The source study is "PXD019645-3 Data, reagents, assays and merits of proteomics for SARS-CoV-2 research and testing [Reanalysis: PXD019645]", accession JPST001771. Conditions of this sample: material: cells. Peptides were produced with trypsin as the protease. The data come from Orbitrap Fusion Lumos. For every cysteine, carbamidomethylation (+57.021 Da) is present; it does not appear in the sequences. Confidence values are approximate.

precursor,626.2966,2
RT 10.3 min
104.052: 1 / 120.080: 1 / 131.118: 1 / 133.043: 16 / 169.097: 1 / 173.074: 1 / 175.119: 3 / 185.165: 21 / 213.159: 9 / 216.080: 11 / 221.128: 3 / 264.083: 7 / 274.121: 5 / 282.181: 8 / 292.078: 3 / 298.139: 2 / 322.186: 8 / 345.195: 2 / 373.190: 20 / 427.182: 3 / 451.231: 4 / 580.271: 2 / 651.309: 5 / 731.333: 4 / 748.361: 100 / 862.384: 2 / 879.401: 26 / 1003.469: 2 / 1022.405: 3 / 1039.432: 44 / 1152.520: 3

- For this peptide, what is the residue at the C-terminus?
  R (arginine).

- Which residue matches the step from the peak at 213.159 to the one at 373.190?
  The separation is 160.031, consistent with cysteine (C) with carbamidomethylation at residue mass 160.031.

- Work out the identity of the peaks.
  175.12: y1; 322.19: y2; 451.23: y3; 580.27: y4; 651.31: y5; 748.36: y6; 879.40: y7; 1039.43: y8; 1152.52: y9; 213.16: b2; 373.19: b3; 731.33: y6-NH3; 1022.41: y8-NH3; 185.17: a2; 345.20: a3; 169.10: int(PA); 264.08: int(CM-CO); 274.12: int(LC); 292.08: int(CM); 298.14: int(PAE); 427.18: int(PAEE); 104.05: imm. M; 120.08: imm. F; 133.04: imm. C(cam)

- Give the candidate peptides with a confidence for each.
  VLCMPAEEFR (confidence 99%)

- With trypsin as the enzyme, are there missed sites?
  The peptide contains none.

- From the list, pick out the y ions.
  y1, y2, y3, y4, y5, y6, y7, y8 and y9.